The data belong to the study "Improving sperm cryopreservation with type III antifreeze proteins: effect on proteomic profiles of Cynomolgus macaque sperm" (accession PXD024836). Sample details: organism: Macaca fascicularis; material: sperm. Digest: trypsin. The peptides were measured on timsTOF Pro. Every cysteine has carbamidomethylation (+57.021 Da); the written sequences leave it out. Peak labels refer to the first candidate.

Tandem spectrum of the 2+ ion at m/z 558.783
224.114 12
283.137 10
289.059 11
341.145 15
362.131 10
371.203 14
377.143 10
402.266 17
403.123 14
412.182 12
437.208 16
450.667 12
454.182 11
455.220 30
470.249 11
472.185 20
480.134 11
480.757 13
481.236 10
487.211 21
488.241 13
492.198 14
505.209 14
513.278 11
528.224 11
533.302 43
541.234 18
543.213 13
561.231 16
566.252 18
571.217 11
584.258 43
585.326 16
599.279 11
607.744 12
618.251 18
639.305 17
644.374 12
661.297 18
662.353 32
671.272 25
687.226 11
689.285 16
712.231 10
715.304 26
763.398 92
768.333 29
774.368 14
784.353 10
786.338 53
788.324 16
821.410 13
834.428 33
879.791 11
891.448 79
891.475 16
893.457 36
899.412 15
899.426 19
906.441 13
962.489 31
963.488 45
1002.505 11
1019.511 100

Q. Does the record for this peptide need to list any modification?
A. None to report.

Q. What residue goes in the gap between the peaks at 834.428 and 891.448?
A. Peak-to-peak difference 57.020; matches glycine (G), residue mass 57.021.

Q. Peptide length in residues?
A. 12 residues long.

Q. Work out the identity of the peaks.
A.
y4	402.266
y5	533.302
y6	662.353
y7	763.398
y8	834.428
y9	891.448
y10	962.489
y11	1019.511
b4	283.137
b6	455.220
b7	584.258
b8	715.304
b9	786.338
b10	899.426
b6-H2O	437.208
b7-H2O	566.252
b9-H2O	768.333
int(TEM)	362.131

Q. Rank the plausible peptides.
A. PGAGATEMALAK, 0.99

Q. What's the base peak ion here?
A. The signal at m/z 1019.511 is annotated y11: the last 11 residues (GAGATEMALAK), charge 1+.

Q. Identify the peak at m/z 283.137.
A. The ion observed at m/z 283.137 is b4. It represents the first 4 residues (PGAG), charge 1+.